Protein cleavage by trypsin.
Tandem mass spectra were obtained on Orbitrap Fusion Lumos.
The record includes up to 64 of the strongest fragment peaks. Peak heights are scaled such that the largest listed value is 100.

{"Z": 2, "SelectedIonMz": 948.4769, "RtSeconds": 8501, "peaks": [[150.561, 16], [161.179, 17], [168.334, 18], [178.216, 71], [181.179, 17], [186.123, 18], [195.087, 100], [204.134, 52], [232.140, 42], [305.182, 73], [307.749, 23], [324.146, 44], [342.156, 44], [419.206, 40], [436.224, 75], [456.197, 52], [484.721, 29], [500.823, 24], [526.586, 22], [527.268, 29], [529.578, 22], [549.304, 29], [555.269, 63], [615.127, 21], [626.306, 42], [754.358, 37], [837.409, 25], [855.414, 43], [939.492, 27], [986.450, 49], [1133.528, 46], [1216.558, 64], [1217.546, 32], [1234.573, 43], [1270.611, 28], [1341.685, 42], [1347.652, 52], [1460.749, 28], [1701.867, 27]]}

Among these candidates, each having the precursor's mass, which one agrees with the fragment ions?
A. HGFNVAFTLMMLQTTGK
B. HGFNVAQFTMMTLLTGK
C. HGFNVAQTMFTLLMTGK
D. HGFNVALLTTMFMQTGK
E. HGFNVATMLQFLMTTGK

C; HGFNVAQTMFTLLMTGK. Matched ions (b and y): 9 for A, 11 for B, 18 for C, 9 for D and 9 for E.

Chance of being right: 99%
Ions assigned: 186.123 y2-H2O; 195.087 b2; 204.134 y2; 305.182 y3; 324.146 b3-H2O; 342.156 b3; 419.206 b8-H2O^2; 436.224 y4; 456.197 b4; 484.721 b9-H2O^2; 527.268 a5; 549.304 y5; 555.269 b5; 626.306 b6; 754.358 b7; 837.409 b8-H2O; 855.414 b8; 939.492 prec-H2O^2; 986.450 b9; 1133.528 b10; 1216.558 b11-H2O; 1217.546 b11-NH3; 1234.573 b11; 1341.685 y12; 1347.652 b12; 1460.749 b13; 1701.867 y15